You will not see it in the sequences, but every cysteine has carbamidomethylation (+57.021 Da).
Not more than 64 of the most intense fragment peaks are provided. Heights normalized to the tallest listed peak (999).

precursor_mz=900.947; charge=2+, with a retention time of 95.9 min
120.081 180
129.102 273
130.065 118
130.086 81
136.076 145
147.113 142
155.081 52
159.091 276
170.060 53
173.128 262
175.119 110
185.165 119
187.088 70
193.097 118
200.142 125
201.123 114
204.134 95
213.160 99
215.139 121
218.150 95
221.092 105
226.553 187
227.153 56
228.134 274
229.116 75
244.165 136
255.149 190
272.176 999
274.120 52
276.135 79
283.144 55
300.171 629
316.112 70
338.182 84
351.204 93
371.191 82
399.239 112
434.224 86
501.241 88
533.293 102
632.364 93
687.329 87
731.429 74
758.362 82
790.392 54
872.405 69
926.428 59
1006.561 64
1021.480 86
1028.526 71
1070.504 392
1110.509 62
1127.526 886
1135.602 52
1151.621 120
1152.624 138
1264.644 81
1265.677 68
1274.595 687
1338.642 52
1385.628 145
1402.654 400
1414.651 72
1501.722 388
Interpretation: WIVQFGPTNAWYYR
Probability correct: 0.99
Modifications: none; Monoisotopic mass: 1799.8784 Da; Bonds covered: 11 of 13; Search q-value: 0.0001
Peak assignments:
120.081 180 imm F
129.102 273 unknown
130.065 118 unknown
130.086 81 unknown
136.076 145 imm Y
147.113 142 unknown
155.081 52 internal-GP
159.091 276 imm W
170.060 53 unknown
173.128 262 unknown
175.119 110 y1
185.165 119 internal-IV-CO
187.088 70 unknown
193.097 118 unknown
200.142 125 unknown
201.123 114 unknown
204.134 95 unknown
213.160 99 internal-IV
215.139 121 unknown
218.150 95 unknown
221.092 105 unknown
226.553 187 unknown
227.153 56 unknown
228.134 274 internal-VQ
229.116 75 unknown
244.165 136 unknown
255.149 190 unknown
272.176 999 a2
274.120 52 unknown
276.135 79 internal-QF
283.144 55 unknown
300.171 629 b2
316.112 70 unknown
338.182 84 y2
351.204 93 unknown
371.191 82 unknown
399.239 112 b3
434.224 86 unknown
501.241 88 y3
533.293 102 unknown
632.364 93 unknown
687.329 87 y4
731.429 74 unknown
758.362 82 y5
790.392 54 unknown
872.405 69 y6
926.428 59 unknown
1006.561 64 unknown
1021.480 86 unknown
1028.526 71 unknown
1070.504 392 y8
1110.509 62 y9-NH3
1127.526 886 y9
1135.602 52 unknown
1151.621 120 unknown
1152.624 138 unknown
1264.644 81 unknown
1265.677 68 unknown
1274.595 687 y10
1338.642 52 unknown
1385.628 145 y11-NH3
1402.654 400 y11
1414.651 72 unknown
1501.722 388 y12

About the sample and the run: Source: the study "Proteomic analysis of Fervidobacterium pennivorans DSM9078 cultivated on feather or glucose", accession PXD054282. Species of origin: Fervidobacterium pennivorans DSM 9078. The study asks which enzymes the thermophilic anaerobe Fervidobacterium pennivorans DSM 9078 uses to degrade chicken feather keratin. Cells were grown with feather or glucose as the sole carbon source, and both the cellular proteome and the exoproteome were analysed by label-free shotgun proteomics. Sample conditions: strain: DSM 9078; genome: CP003260. The proteins had been digested by trypsin. Recorded on Orbitrap Exploris 480.